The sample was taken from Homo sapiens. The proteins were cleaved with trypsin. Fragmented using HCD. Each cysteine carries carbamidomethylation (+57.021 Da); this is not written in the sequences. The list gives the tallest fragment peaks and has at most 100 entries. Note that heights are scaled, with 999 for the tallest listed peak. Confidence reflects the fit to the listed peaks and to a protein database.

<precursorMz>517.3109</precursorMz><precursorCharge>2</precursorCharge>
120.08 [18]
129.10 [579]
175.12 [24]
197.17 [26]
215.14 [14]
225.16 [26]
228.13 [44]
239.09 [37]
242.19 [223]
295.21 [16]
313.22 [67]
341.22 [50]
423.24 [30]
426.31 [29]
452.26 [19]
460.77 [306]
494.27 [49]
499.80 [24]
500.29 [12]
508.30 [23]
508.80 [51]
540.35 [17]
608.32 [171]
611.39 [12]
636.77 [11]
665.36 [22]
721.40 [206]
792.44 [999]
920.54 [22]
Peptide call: LKALNATFR
Certainty: very strong
Modifications: none | Error: -0.7 ppm | Matched intensity: 75% | Cleavages seen: 7 of 8 | From protein: Sorting nexin-4 (SNX4, O95219) | Protein positions: 204-212 | Protein's organism: Homo sapiens
Peak annotations: 792.44: y_7, 460.77: y_8²⁺, 242.19: b_2, 721.40: y_6, 608.32: y_5, 313.22: b_3, 508.80: precursor-NH3²⁺, 494.27: y_4, 228.13: internal LN, 423.24: y_3, 426.31: b_4, 225.16: b_2-NH3, 175.12: y_1, 508.30: precursor-H2O²⁺, 920.54: y_8, 452.26: y_8-NH3²⁺, 120.08: immonium F, 540.35: b_5, 295.21: b_3-H2O, 611.39: b_6